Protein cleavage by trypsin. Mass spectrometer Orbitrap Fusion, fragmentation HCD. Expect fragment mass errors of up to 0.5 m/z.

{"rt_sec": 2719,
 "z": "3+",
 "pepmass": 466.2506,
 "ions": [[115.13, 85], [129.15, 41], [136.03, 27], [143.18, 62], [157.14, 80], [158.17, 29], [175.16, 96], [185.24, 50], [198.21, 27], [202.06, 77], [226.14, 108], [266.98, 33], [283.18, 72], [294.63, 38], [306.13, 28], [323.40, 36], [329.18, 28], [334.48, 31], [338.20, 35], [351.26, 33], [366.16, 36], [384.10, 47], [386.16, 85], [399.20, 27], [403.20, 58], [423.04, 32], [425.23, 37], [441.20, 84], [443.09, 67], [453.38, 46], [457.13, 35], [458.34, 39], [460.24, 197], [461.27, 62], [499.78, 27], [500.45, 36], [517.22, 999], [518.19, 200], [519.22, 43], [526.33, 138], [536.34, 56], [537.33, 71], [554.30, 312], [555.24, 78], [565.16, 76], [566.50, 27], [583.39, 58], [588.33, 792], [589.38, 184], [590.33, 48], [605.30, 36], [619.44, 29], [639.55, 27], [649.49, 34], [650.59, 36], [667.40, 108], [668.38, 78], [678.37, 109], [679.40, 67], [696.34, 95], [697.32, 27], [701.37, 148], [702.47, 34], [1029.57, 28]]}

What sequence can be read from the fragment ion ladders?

At charge 3+, a precursor m/z of 466.2506 gives a neutral mass of 1395.730 Da.

y series, reading in from the C-terminus, initial value water plus a proton (19.018):
y1 175.16: +156.14 = R
y2 306.13: +130.97 = M
y3 403.20: +97.07 = P
y4 460.24: +57.04 = G
y5 517.22: +56.98 = G
y6 588.33: +71.11 = A
y7 701.37: +113.04 = L/I
y? 1029.57: +328.20 = a gap, left open
Taking the last y ion from MH+ leaves 367.17 = a gap, left open

In the b series, reading runs from the N-terminus and begins at a proton (1.007):
b2 143.18: +142.17 = a gap consistent with A + A
b? 425.23: +282.05 = a gap, left open
b? 526.33: +101.10 = T
b? 583.39: +57.06 = G
b? 696.34: +112.95 = L/I

Given the precursor mass, the b ion at 143.18 and the y ion at 1029.57 break bonds that are 224.99 apart: a gap that may be K/Q + P (this step gives no order)
Given the precursor mass, the b ion at 425.23 and the y ion at 1029.57 break bonds that are 57.06 apart: G

From these steps alone: [142.17][224.99]GTGLLAGGPMR. I and L are not distinguished.

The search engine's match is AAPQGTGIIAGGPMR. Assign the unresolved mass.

AA weighs 142.074, for the gap of 142.17.
PQ weighs 225.111, for the gap of 224.99.
Total: 1395.729 Da calculated, 1395.730 Da from the precursor.

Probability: 99%
Fragment matches:
m/z 175.16: y1
m/z 306.13: y2
m/z 403.20: y3
m/z 460.24: y4
m/z 517.22: y5
m/z 588.33: y6
m/z 294.63: y6(2+)
m/z 701.37: y7
m/z 1029.57: y11
m/z 143.18: b2
m/z 425.23: b5
m/z 526.33: b6
m/z 583.39: b7
m/z 696.34: b8
m/z 441.20: b10(2+)
m/z 157.14: y1-18
m/z 386.16: y3-17
m/z 678.37: b8-18
m/z 115.13: a2
m/z 461.27: y4 iso1
m/z 518.19: y5 iso1
m/z 589.38: y6 iso1
m/z 697.32: b8 iso1
m/z 702.47: y7 iso1